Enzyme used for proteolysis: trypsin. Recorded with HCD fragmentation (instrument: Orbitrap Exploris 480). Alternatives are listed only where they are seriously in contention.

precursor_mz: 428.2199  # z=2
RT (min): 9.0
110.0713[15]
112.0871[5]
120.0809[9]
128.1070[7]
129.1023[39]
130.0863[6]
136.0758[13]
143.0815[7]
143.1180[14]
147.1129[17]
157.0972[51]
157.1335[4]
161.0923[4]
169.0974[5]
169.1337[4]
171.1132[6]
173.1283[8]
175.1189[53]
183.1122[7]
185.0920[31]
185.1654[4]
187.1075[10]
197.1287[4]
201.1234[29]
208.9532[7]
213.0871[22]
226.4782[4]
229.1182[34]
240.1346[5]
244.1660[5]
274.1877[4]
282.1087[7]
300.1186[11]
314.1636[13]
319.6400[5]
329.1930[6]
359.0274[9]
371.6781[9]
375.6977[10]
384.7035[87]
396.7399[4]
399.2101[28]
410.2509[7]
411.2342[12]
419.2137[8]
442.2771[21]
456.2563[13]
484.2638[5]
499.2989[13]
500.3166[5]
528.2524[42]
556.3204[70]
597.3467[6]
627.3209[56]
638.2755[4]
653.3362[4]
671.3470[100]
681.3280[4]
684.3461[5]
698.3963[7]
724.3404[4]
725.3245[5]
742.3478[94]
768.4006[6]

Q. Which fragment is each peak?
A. y6 742.3478, y5 627.3209, y1 175.1189, y4 528.2524, b2 229.1182, a2 201.1234, y3 399.2101, Imm-H 110.0713, y5++ 314.1636, y6++ 371.6781, precursor-H2O++ 419.2137, y6-NH3 725.3245, Imm-R-NH3 112.0871, y6-H2O 724.3404

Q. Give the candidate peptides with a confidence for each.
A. IDVESHR
ID confidence: 0.98

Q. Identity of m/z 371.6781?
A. The peak at m/z 371.6781 belongs to y6++, i.e. the last 6 residues (DVESHR), charge 2+.

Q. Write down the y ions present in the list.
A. y1, y3, y4, y5 and y6.

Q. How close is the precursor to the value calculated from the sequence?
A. From the calculated m/z, 428.2196, an error of +0.7 ppm follows.